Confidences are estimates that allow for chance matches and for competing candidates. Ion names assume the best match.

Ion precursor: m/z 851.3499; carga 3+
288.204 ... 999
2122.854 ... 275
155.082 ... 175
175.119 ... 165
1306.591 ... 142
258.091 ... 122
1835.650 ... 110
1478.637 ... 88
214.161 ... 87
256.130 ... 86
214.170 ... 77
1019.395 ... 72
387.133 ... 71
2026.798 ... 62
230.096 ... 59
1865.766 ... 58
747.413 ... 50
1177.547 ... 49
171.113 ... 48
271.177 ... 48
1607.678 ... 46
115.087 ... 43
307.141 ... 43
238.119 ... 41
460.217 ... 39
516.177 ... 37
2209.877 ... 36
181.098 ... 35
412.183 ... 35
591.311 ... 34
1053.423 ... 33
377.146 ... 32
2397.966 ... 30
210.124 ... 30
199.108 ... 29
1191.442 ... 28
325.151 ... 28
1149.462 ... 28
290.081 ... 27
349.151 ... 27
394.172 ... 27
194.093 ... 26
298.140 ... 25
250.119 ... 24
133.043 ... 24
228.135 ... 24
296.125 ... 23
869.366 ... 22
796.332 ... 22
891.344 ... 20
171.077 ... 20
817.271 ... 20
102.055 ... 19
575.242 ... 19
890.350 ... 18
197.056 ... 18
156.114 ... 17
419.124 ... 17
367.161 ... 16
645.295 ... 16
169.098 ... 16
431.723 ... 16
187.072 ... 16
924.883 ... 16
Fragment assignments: [(288.204, "y2"), (2122.854, "y18"), (155.082, "b2"), (175.119, "y1"), (1306.591, "y11"), (258.091, "int PC(+57.02)"), (1478.637, "y13"), (256.130, "b3"), (387.133, "int PC(+57.02)E"), (230.096, "int PC(+57.02)-28"), (1865.766, "y16"), (747.413, "y6"), (1177.547, "y10"), (171.113, "int PT-28"), (271.177, "y2-17"), (1607.678, "y14"), (238.119, "b3-18"), (460.217, "int DRTS"), (516.177, "int PC(+57.02)EE"), (2209.877, "y19"), (181.098, "int PT-18"), (412.183, "b5-18"), (591.311, "y5"), (1053.423, "y18-17^2+"), (2397.966, "y21"), (199.108, "int PT"), (325.151, "b4-18"), (290.081, "int C(+57.02)E"), (133.043, "C(cam) immonium"), (228.135, "a3"), (102.055, "E immonium"), (419.124, "int C(+57.02)EE"), (431.723, "y7^2+"), (187.072, "int EG"), (924.883, "y16-17^2+")]
Plausible peptides: {"GPTSSPC(+57.02)EEEGDEGEEDRTSDLR": 0.99}
Chemical formula: C98H154N30O48S
Monoisotopic mass: 2551.0252 Da
Precursor mass error: +1.0 ppm
Share of listed intensity explained: 75%
Bonds covered: 14 of 22
Protein: Zinc finger CCCH domain-containing protein 18 (ZC3H18, Q86VM9)
Location: 91-113
Neutral mass: 2551.028 Da
Order taken from the database: G1-P2, P6-C7, G11-D12, G14-E16, T19-D21

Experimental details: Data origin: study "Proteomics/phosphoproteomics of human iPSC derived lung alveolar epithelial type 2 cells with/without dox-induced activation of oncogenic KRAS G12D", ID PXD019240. The sample was obtained from Homo sapiens. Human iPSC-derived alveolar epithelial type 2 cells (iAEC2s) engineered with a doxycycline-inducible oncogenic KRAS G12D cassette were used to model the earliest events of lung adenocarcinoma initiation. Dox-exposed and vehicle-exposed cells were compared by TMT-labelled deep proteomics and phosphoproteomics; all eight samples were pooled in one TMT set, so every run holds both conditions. Conditions of this sample: strain: iPSC line with NKX2-1 GFP and SFTPC tdTomato reporters; material: iPSC-derived alveolar epithelial type 2 cells; genotype: doxycycline-inducible KRAS G12D in AAVS1; extract: whole proteome; tmt mix: doxycycline vs vehicle. Digestion was done with trypsin. The experiment used Q Exactive HF-X as its mass spectrometer. Peaks come from MaxQuant's processed lists, in which most multiply charged fragments are given as 1+.